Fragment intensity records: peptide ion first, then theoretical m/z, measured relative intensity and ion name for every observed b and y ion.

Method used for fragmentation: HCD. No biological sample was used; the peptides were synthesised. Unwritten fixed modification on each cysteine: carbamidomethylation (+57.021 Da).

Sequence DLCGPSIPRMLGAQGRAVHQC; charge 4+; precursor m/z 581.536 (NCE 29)
179.05,41 "y1+"
229.12,19 "b2+"
307.11,10 "y2+"
389.15,9 "b3+"
444.17,3 "y3+"
446.17,1 "b4+"
527.60,9 "y14+++"
542.26,1 "y10++"
565.30,2 "y15+++"
594.30,3 "b17+++"
594.31,3 "y16+++"
626.66,40 "y17+++"
627.33,18 "b18+++"
645.66,100 "y18+++"
699.01,93 "y19+++"
790.90,6 "y14++"
847.44,1 "y15++"
890.95,1 "b17++"
890.96,1 "y16++"
939.48,3 "y17++"
940.49,2 "b18++"
967.99,1 "y18++"

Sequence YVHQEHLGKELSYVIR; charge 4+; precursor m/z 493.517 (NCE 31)
175.12,29 "y1+"
194.14,4 "y3++"
263.14,18 "b2+"
275.67,2 "y4++"
288.20,49 "y2+"
387.27,85 "y3+"
397.68,11 "b6++"
400.20,17 "b3+"
407.87,1 "b10+++"
445.57,4 "b11+++"
454.22,2 "b7++"
474.58,2 "b12+++"
504.30,6 "y8++"
528.26,7 "b4+"
532.81,11 "y9++"
546.78,6 "b9++"
550.33,76 "y4+"
570.31,100 "y14+++"
589.35,11 "y10++"
603.33,20 "y15+++"
611.30,11 "b10++"
637.37,93 "y5+"
657.30,6 "b5+"
657.88,8 "y11++"
667.85,4 "b11++"
711.36,8 "b12++"
722.40,7 "y12++"
750.45,34 "y6+"
786.43,14 "y13++"
794.36,9 "b6+"
879.49,39 "y7+"
907.44,2 "b7+"
1007.59,5 "y8+"
1064.61,13 "y9+"
1177.69,1 "y10+"

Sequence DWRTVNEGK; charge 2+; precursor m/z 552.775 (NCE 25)
147.11,4 "y1+"
204.13,15 "y2+"
302.11,1 "b2+"
333.18,1 "y3+"
386.69,1 "b6++"
402.22,1 "y7++"
447.22,2 "y4+"
451.21,1 "b7++"
458.21,1 "b3+"
479.72,1 "b8++"
495.26,100 "y8++"
546.29,1 "y5+"
559.26,1 "b4+"
647.34,2 "y6+"
658.33,3 "b5+"
772.37,3 "b6+"
803.44,1 "y7+"
901.42,14 "b7+"
958.44,6 "b8+"

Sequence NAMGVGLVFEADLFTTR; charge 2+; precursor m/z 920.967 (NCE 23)
175.12,2 "y1+"
186.09,6 "b2+"
276.17,5 "y2+"
317.13,14 "b3+"
374.15,29 "b4+"
377.21,15 "y3+"
473.22,41 "b5+"
524.28,14 "y4+"
530.24,9 "b6+"
637.37,7 "y5+"
643.32,28 "b7+"
734.40,2 "y13++"
742.39,41 "b8+"
752.39,14 "y6+"
762.91,7 "y14++"
823.43,23 "y7+"
828.43,31 "y15++"
863.95,5 "y16++"
889.46,13 "b9+"
952.47,29 "y8+"
1018.50,10 "b10+"
1089.54,5 "b11+"
1099.54,100 "y9+"
1198.61,57 "y10+"
1204.57,2 "b12+"
1311.69,14 "y11+"
1317.65,7 "b13+"
1368.72,76 "y12+"
1464.72,2 "b14+"
1467.78,5 "y13+"
1524.81,15 "y14+"

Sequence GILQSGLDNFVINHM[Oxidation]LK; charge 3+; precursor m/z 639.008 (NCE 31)
147.11,19 "y1+"
171.11,60 "b2+"
260.20,7 "y2+"
284.20,28 "b3+"
386.21,7 "y6++"
407.23,16 "y3+"
412.26,3 "b4+"
499.29,3 "b5+"
544.29,26 "y4+"
566.30,19 "y9++"
623.82,25 "y10++"
658.33,44 "y5+"
680.36,12 "y11++"
708.87,27 "y12++"
752.38,100 "y13++"
771.42,67 "y6+"
784.42,4 "b8+"
816.41,19 "y14++"
870.49,41 "y7+"
872.96,21 "y15++"
1017.55,16 "y8+"
1131.60,14 "y9+"
1246.62,9 "y10+"

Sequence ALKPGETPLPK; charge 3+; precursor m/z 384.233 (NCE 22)
147.11,5 "y1+"
185.13,24 "b2+"
227.65,45 "y4++"
244.17,49 "y2+"
278.18,11 "y5++"
298.67,8 "b6++"
349.20,15 "b7++"
357.25,7 "y3+"
397.72,2 "b8++"
419.74,20 "y8++"
454.30,68 "y4+"
483.78,100 "y9++"
540.33,32 "y10++"
555.35,10 "y5+"
596.34,32 "b6+"
697.39,9 "b7+"
741.41,1 "y7+"
838.47,20 "y8+"

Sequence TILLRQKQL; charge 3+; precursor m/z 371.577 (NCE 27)
132.10,29 "y1+"
215.14,19 "b2+"
260.16,9 "y2+"
393.25,33 "y6++"
427.28,8 "b7++"
449.80,100 "y7++"
506.34,14 "y8++"
672.42,25 "y5+"
785.50,25 "y6+"